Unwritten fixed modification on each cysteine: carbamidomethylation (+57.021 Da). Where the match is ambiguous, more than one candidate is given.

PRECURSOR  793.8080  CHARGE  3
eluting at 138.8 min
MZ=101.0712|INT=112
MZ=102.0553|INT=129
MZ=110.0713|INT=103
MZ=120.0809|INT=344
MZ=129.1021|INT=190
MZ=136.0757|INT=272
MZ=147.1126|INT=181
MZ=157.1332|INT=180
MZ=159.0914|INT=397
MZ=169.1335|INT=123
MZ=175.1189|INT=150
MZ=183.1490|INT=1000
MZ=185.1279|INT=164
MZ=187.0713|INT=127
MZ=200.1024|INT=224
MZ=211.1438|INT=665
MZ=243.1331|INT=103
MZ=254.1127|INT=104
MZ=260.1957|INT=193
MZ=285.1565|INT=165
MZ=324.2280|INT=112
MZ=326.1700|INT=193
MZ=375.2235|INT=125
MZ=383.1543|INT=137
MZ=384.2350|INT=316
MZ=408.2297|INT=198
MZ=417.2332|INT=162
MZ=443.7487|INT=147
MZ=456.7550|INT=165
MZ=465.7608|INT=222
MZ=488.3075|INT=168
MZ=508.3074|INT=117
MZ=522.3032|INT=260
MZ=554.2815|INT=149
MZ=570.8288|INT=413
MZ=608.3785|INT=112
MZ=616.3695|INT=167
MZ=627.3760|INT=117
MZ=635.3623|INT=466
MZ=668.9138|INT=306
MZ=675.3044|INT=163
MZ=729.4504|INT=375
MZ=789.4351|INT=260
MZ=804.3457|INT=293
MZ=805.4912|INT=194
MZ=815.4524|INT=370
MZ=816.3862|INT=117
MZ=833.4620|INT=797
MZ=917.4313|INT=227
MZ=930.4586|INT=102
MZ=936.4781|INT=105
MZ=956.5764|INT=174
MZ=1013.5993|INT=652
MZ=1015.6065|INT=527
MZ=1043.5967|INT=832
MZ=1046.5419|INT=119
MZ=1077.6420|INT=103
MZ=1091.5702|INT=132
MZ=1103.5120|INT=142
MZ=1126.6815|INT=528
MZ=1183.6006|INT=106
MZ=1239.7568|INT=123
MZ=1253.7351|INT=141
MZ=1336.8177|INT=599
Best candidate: RNLPPGPTPLPIIGNILQLDLK, confident
Mods: none
Formula: C110H187N29O29
Explained intensity: 68%
Measured neutral mass: 2378.402 Da
Residues whose order the peaks leave open: R1-L3, P4-G6, P7-T8, N15-I16
Fragment annotation: 101.0712 [imm(Q)], 129.1021 [y1-H2O], 147.1126 [y1], 183.1490 [int(LP-CO)], 211.1438 [int(LP)], 260.1957 [y2], 285.1565 [int(IGN)], 324.2280 [int(LPI)], 375.2235 [y3], 384.2350 [b3], 408.2297 [b8-H2O++], 417.2332 [b8++], 456.7550 [b9-H2O++], 465.7608 [b9++], 488.3075 [y4], 522.3032 [b10++], 570.8288 [b11++], 608.3785 [int(PIIGNI)], 616.3695 [y5], 627.3760 [b12++], 635.3623 [b6], 668.9138 [y12++], 729.4504 [y6], 815.4524 [b8-H2O], 833.4620 [b8], 956.5764 [y8], 1013.5993 [y9], 1015.6065 [a10], 1043.5967 [b10], 1126.6815 [y10], 1239.7568 [y11], 1253.7351 [b12], 1336.8177 [y12]

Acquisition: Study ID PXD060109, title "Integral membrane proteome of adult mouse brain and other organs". Sample: Mus musculus. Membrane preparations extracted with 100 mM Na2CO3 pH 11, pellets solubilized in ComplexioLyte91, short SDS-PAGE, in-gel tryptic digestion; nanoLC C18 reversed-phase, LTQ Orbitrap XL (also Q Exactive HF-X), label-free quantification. Sample details: genotype: wild type; material: intestine; extract: integral membrane fraction (carbonate-extracted); time: adult. Proteins were cut into peptides with trypsin.